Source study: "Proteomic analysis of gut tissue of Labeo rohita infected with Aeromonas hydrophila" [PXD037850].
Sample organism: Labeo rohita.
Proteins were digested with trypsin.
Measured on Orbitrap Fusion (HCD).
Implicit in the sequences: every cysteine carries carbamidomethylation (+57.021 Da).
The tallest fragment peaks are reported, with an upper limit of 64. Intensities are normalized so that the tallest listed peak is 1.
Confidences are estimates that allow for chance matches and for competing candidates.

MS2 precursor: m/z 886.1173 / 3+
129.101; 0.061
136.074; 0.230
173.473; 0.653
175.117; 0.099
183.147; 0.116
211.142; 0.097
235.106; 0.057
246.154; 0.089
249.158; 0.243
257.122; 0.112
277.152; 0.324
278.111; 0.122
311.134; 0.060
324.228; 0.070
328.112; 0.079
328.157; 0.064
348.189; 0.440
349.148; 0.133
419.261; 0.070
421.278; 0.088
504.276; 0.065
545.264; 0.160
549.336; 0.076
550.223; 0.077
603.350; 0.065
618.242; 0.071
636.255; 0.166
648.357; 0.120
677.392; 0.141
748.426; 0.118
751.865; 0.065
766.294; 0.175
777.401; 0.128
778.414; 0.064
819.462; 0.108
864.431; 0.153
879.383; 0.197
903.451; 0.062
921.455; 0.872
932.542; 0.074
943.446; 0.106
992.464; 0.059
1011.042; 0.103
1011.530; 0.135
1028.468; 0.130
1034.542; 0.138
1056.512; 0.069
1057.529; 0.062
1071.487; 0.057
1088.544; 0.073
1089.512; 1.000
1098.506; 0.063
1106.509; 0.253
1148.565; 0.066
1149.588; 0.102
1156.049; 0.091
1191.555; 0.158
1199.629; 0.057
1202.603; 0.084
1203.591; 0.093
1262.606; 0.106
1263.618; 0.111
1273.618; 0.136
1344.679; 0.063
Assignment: YNAADTPPLLQQAALPLLTNDECK
Posterior probability: 0.90
Calculated mass: 2655.3214 Da
Precursor error: +3.3 ppm
Bonds covered: 12 of 23
From protein: Chymotrypsin (A0A076L2D0)
Position in protein: 41-64
Precursor neutral mass: 2655.330 Da
Residues the ladder does not order: Y1-N2, A4-T6, P7-L9, T19-K24
Peaks accounted for: 1089.512 [y9]; 136.074 [immonium Y]; 879.383 [y7]; 766.294 [y6]; 636.255 [b6]; 545.264 [y9++]; 677.392 [internal PPLLQQ]; 1273.618 [y11]; 349.148 [b3]; 278.111 [b2]; 257.122 [internal NAA]; 943.446 [b9]; 1011.042 [y18++]; 421.278 [internal PPLL]; 1202.603 [y10]; 549.336 [internal PPLLQ]; 618.242 [b6-H2O]; 324.228 [internal PLL]; 1056.512 [b10]; 328.157 [internal QQA]; 1344.679 [y12]; 129.101 [y1-H2O]; 992.464 [y8]